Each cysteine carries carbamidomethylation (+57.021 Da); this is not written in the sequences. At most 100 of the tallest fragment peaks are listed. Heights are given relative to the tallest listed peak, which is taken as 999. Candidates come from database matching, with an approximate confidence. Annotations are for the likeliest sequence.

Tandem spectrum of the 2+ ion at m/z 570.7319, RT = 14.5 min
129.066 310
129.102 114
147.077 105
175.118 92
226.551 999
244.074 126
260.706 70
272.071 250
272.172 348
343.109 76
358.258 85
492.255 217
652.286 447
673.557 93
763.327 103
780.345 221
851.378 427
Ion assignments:
- 175.118: y1+ +R
- 272.172: y2+ +P
- 492.255: y4+ +GY
- 652.286: y5+ +C
- 780.345: y6+ +Q
- 851.378: y7+ +A
- 272.071: b2-H2O+
- 343.109: b3-H2O+
Shortlist:
- ECAQCGYPR (high, 99%)
Modifications: only the fixed ones; Molecular formula: C45H69N15O16S2; Theoretical neutral mass: 1139.4488 Da; Bonds covered: 6 of 8; Residues the ladder does not order: E1-C2, G6-Y7

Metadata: The sample material stems from Fomitopsis pinicola. enzyme=trypsin. The experiment used Orbitrap Exploris 480 as its mass spectrometer.